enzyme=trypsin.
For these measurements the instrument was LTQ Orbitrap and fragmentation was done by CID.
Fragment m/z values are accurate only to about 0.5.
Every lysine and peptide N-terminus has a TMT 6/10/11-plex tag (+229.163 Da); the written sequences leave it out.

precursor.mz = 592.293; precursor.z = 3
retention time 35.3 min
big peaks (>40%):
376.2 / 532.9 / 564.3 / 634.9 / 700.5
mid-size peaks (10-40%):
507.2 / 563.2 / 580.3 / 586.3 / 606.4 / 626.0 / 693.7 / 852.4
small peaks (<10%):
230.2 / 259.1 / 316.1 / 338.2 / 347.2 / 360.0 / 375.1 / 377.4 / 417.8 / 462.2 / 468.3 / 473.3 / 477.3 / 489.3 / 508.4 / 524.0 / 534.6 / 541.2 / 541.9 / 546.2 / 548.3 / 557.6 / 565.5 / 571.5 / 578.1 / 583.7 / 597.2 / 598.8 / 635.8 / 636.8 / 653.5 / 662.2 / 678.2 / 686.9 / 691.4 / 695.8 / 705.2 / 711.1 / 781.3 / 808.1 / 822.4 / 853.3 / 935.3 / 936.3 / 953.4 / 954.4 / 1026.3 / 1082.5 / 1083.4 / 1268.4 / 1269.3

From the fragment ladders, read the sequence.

Precursor m/z = 592.293, charge = 3+, neutral mass = 1773.857 Da.

y series, read from the C-terminus, starting from water plus a proton (19.018):
y1 376.2: +357.2 = K(+229.16)
y2 507.2: +131.0 = M
y3 564.3: +57.1 = G
y5 822.4: +258.1 = perhaps E + E
Mass difference, last y ion to MH+: 952.5 = an open gap

b ladder from the N-terminus, baseline proton = 1.007:
b(n) 781.3: +780.3 = an open gap
b(n) 852.4: +71.1 = A
b(n) 953.4: +101.0 = T
b(n) 1082.5: +129.1 = E
b(n) 1268.4: +185.9 = a gap that may be W, or A + D, or E + G, or S + V (this step gives no order)
Last b ion to whole peptide (MH+, less water): 488.5 = a gap that may be K(+229.16) + M (this step gives no order)

Joining the ladders at b 1082.5 and y 564.3: 129.1 = E

Sequence with mass gaps: [780.3]ATEEGMK.

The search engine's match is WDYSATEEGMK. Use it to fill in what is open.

The gap of 780.3 is [+229.1629]-WDYS, calculated 780.365.
Calculated mass 1773.865 Da; observed 1773.857 Da.

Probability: 99%
Fragment annotation:
347.2: y4++
376.2: y1
462.2: y6++
468.3: b6-H2O++
477.3: b6++
507.2: y2
508.4: y2 13C
532.9: b7-H2O++
564.3: y3
586.3: precursor-H2O+++
606.4: b8++
626.0: b9-H2O++
634.9: b9++
691.4: b10-H2O++
700.5: b10++
781.3: b4
822.4: y5
852.4: b5
853.3: b5 13C
953.4: b6
954.4: b6 13C
1082.5: b7
1083.4: b7 13C
1268.4: b9